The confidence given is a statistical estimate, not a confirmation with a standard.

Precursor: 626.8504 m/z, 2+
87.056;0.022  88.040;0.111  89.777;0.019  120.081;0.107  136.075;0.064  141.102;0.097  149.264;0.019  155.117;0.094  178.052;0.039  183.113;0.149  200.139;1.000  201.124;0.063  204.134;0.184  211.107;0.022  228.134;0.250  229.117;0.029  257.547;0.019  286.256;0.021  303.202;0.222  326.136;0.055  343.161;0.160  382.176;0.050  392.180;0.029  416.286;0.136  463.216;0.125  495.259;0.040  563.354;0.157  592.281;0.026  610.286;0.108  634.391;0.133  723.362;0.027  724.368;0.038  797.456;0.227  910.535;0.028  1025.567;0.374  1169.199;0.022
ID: NIDIYAFLVKG, 99%
Monoisotopic mass: 1251.6863 Da | Precursor error: -0.1 ppm | Intensity explained: 84% | Bonds covered: 8 of 10 | Source protein: Polysaccharide export protein (Fjoh_0353, A5FN31) | Neutral mass: 1251.686 Da | Residues whose order the peaks leave open: N1-I2, K10-G11
Explained peaks:
ion	m/z
a1	87.056
D immonium	88.040
F immonium	120.081
Y immonium	136.075
a2	200.139
internal ID-CO	201.124
y2	204.134
b2-NH3	211.107
b2	228.134
internal ID	229.117
y3	303.202
b3-NH3	326.136
b3	343.161
internal YAF	382.176
internal DIY	392.180
y4	416.286
internal DIYA	463.216
internal IYAF	495.259
y5	563.354
y6	634.391
y7	797.456
y8	910.535
y9	1025.567

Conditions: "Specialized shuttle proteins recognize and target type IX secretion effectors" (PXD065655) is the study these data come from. Origin (species): Flavobacterium johnsoniae. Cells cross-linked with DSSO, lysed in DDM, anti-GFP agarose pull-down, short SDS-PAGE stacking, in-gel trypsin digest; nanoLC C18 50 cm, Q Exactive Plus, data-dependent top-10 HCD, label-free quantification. Experimental condition: strain: CJ1827 (streptomycin-resistant derivative of ATCC 17061); material: cell lysate; medium: Casitone Yeast Extract (CYE); extract: anti-GFP co-immunoprecipitation after DSSO cross-linking. Digestion: trypsin. These spectra were measured on Q Exactive Plus. Processing: isotope clusters collapsed and converted to charge 1; other peaks left as measured.